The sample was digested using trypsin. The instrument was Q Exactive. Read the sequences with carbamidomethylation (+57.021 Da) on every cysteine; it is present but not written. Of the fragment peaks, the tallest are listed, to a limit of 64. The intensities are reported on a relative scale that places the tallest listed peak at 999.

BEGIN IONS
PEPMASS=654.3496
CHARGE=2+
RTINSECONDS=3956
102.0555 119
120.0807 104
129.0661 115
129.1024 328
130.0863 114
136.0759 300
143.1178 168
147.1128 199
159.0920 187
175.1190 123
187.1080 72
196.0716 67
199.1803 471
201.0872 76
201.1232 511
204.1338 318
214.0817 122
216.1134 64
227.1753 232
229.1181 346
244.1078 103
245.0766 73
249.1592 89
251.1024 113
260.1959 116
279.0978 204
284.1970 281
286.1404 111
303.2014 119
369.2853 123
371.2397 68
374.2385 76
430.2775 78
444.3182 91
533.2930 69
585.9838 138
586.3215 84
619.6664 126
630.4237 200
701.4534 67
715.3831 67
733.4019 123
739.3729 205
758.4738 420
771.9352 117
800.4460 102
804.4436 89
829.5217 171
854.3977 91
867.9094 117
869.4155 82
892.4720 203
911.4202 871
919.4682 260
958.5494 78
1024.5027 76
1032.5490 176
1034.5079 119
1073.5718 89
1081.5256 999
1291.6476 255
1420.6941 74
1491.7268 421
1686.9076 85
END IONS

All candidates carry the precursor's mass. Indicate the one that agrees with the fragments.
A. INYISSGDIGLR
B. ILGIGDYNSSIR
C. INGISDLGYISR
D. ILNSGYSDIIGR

Pick B, ILGIGDYNSSIR.

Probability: 0.99
Marked peaks:
- Y immonium, 136.0759
- y1, 175.1190
- a2, 199.1803
- b2, 227.1753
- b3, 284.1970
- y6, 739.3729
- y7, 854.3977
- y8, 911.4202
- y9, 1024.5027
- y10, 1081.5256
Likely also present: VEGWAESQSM[Oxidation]HAFLAVGK [z=3] - y1 147.1128, y2 204.1338, b2 229.1181, b3 286.1404, y3 303.2014, y4 374.2385, y12 1291.6476, y13 1420.6941, y14 1491.7268